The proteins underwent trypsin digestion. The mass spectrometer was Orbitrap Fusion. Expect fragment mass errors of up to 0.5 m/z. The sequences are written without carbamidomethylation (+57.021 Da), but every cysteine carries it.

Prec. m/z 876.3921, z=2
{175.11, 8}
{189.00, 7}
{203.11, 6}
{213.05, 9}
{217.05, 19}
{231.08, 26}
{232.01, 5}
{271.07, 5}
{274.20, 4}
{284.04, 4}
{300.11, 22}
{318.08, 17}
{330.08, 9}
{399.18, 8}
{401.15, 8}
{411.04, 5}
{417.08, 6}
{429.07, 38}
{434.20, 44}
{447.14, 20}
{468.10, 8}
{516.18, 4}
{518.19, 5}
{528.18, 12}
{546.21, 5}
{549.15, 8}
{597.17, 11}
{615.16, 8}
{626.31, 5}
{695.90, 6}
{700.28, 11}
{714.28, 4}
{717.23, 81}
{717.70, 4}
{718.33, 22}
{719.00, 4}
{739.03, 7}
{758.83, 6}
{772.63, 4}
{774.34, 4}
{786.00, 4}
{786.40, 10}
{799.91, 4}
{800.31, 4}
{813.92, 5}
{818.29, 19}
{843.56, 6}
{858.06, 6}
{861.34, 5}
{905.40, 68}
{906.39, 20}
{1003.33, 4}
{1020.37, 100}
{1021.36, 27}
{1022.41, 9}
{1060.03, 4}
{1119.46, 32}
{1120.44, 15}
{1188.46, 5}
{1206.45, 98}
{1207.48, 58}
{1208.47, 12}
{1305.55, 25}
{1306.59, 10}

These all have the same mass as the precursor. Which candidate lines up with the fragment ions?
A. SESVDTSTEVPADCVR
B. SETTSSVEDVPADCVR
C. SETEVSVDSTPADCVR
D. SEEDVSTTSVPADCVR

C (SETEVSVDSTPADCVR).

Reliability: near certain, 99%
Annotated peaks:
1020.37,y_9
1206.45,y_11
717.23,y_6
905.40,y_8
1207.48,y_11 iso1
434.20,y_3
429.07,b_4-H2O
1119.46,y_10
1021.36,y_9 iso1
1305.55,y_12
300.11,b_3-H2O
906.39,y_8 iso1
447.14,b_4
217.05,b_2
818.29,y_7
318.08,b_3
1120.44,y_10 iso1
528.18,b_5-H2O
700.28,y_6-NH3
1306.59,y_12 iso1
175.11,y_1
615.16,b_6-H2O
549.15,y_4
189.00,a_2
417.08,y_3-NH3
1188.46,y_11-H2O
518.19,a_5
546.21,b_5
800.31,y_7-H2O
274.20,y_2
1003.33,y_9-NH3
714.28,b_7-H2O
717.70,y_13^2+